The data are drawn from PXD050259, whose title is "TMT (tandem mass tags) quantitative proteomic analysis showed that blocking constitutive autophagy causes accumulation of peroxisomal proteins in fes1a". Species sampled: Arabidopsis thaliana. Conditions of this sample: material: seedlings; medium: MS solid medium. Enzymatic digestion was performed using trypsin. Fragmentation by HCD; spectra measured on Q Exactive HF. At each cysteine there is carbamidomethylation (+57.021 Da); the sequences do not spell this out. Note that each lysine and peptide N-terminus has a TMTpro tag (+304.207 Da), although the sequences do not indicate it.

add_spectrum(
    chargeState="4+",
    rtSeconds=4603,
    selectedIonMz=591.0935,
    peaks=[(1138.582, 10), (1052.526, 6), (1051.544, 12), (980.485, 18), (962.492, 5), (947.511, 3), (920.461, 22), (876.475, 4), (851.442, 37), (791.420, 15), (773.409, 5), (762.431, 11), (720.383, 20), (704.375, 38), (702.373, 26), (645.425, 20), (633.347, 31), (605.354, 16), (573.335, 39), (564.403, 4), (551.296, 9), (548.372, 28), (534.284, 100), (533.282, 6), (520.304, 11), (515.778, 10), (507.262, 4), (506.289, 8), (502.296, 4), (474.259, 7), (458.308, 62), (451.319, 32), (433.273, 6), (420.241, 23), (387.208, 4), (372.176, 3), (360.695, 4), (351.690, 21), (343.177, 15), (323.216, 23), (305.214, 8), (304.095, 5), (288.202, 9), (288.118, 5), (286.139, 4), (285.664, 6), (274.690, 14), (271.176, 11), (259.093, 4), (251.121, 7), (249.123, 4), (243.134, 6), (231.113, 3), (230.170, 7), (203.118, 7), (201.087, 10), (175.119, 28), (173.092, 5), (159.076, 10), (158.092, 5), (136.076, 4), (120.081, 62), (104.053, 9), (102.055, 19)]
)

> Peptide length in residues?
It contains 16 residues.

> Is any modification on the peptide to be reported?
None.

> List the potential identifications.
QSIENATALEELLPPK
Match probability: 99%

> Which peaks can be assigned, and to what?
immonium E = 102.055; y2++ = 274.690; tag ion = 305.214; y3++ = 323.216; b1+ = 433.273; y1+ = 451.319; b2-H2O+ = 502.296; b2+ = 520.304; y2+ = 548.372; y3+ = 645.425; b4+ = 762.431; b5+ = 876.475; b6+ = 947.511
Likely interfering peptide: DNVSAEFMDGILR, 3+, precursor 590.97. Ions: y1+ = 175.119; y2+ = 288.202; y4+ = 458.308; b2+ = 534.284; y5+ = 573.335; y6+ = 704.375; b4+ = 720.383; b5+ = 791.420; y7+ = 851.442; b6+ = 920.461; y8+ = 980.485